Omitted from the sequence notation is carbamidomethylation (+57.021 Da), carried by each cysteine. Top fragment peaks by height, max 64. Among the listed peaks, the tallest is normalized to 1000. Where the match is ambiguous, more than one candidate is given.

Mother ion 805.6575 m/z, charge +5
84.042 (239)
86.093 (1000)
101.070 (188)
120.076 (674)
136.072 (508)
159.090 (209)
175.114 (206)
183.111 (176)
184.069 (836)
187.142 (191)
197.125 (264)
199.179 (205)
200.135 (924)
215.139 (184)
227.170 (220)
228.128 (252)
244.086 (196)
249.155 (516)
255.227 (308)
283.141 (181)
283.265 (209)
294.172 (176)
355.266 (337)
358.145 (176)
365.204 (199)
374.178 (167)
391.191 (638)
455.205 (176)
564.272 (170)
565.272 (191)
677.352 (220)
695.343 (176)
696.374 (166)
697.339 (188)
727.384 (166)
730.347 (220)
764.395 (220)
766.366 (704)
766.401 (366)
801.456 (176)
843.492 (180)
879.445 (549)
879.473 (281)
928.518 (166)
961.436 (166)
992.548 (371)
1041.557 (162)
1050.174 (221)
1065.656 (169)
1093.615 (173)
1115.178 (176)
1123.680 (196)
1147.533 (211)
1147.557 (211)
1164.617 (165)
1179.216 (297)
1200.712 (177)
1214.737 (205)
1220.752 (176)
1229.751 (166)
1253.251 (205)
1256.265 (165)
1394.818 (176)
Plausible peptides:
1. NLYIAGFSLLLSFLLRRLVTLISQQATLLASNEAFK | 0.60
2. another sequence or form | 0.40
Precursor neutral mass: 4023.251 Da
Explained peaks:
86.093	imm(L/I)
101.070	imm(Q)
136.072	imm(Y)
183.111	y3(2+)
200.135	a2
228.128	b2
374.178	b3-NH3
391.191	b3
695.343	y6
766.366	y7
879.445	y8
992.548	y9
1093.615	y20-NH3(2+)
1164.617	y11

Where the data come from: Organism: Homo sapiens. Peptides were produced with trypsin as the protease. Mass spectrometer used: TripleTOF 5600.